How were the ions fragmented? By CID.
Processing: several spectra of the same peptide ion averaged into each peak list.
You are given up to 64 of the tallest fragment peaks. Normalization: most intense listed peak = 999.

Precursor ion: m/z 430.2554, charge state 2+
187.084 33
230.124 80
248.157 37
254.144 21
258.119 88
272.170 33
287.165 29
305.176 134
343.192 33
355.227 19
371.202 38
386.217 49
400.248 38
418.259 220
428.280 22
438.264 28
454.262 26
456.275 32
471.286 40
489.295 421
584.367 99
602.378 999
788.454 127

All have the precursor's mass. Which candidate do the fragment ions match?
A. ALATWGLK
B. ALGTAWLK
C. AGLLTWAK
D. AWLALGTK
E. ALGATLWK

Option D. Matched b and y ions: 1 for A, 2 for B, 3 for C, 8 for D and 1 for E.

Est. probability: 99%
Assignments: 230.124: a2 | 248.157: y2 | 258.119: b2 | 287.165: y3-H2O | 305.176: y3 | 343.192: internal ALGT | 355.227: internal LALG | 371.202: b3 | 386.217: y7-NH3^2 | 400.248: y4-H2O | 418.259: y4 | 471.286: y5-H2O | 489.295: y5 | 584.367: y6-H2O | 602.378: y6 | 788.454: y7